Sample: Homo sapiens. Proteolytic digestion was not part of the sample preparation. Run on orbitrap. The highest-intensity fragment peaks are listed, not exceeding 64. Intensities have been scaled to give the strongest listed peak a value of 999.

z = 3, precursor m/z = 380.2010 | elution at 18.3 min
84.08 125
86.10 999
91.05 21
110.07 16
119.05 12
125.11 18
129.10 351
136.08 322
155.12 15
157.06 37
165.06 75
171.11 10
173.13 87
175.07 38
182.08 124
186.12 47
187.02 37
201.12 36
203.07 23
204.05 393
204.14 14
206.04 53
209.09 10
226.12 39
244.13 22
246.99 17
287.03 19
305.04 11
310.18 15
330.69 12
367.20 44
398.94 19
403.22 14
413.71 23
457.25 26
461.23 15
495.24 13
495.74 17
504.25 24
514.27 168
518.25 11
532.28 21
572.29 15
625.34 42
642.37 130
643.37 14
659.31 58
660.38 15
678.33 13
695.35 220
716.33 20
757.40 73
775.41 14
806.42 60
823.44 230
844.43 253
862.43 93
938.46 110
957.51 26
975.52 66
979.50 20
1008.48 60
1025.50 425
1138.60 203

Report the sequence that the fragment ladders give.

At charge 3+, a precursor m/z of 380.2010 gives a neutral mass of 1137.581 Da.

Series: y; read from: C-terminus; start: water plus a proton (19.018):
y1 182.08: +163.06 = Y
y2 310.18: +128.10 = K
y3 367.20: +57.02 = G
y? 695.35: +328.15 = residues not identified by this step
y? 823.44: +128.09 = K
y? 938.46: +115.02 = D
y? 1025.50: +87.04 = S
From the last y ion up to MH+: 113.09 = L/I

Here is the b series, read from the N-terminus and starting from a proton (1.007):
b2 201.12: +200.11 = a gap that fits L/I + S, or T + V (order open)
b? 957.51: +756.39 = residues not identified by this step
The gap from the last b ion to the whole peptide (MH+, less water) is 163.07, which corresponds to Y

Partial sequence: LSDK{328.15}GKY. Any L could be I.

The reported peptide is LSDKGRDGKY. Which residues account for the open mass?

Gap 328.15 -> GRD (328.150)
Peptide mass: 1137.578 Da (calculated).

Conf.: very strong
Explained peaks: 182.08 = y1, 310.18 = y2, 367.20 = y3, 695.35 = y6, 823.44 = y7, 938.46 = y8, 1025.50 = y9, 201.12 = b2, 957.51 = b9, 678.33 = y6-NH3, 806.42 = y7-NH3, 403.22 = y7-H2O²⁺, 461.23 = y8-NH3²⁺, 1008.48 = y9-NH3, 504.25 = y9-H2O²⁺, 173.13 = a2, 175.07 = internal-SD-CO, 186.12 = internal-KG, 203.07 = internal-SD, 244.13 = internal-DK, 457.25 = internal-DKGR, 84.08 = imm. K-NH3, 86.10 = imm. L/I, 136.08 = imm. Y